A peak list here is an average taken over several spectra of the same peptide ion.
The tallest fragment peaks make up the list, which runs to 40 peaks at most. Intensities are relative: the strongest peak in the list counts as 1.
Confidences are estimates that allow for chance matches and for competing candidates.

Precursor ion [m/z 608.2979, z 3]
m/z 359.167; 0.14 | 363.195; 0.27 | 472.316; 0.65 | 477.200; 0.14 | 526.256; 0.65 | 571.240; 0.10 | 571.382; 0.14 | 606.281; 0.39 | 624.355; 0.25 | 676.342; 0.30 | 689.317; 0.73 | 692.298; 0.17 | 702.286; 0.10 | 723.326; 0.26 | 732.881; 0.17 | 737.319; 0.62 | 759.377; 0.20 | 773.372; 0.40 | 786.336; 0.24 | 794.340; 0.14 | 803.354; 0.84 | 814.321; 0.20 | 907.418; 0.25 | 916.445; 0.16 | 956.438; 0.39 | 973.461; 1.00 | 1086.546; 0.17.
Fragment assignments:
363.195  y3
526.256  y4
689.317  y5
803.354  y6
916.445  y7
973.461  y8
1086.546  y9
606.281  b6
737.319  b7
907.418  b9
786.336  y6-17
956.438  y8-17
359.167  internal NML
Likeliest peptide: LAGSYNMLGLNYYTSR
Reliability: secure, 99%
Other contenders: n/a
Mods: none
Formula: C81H123N21O25S
Explained intensity: 65%

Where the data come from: organism=Zea mays. Fragment ions were generated by CID.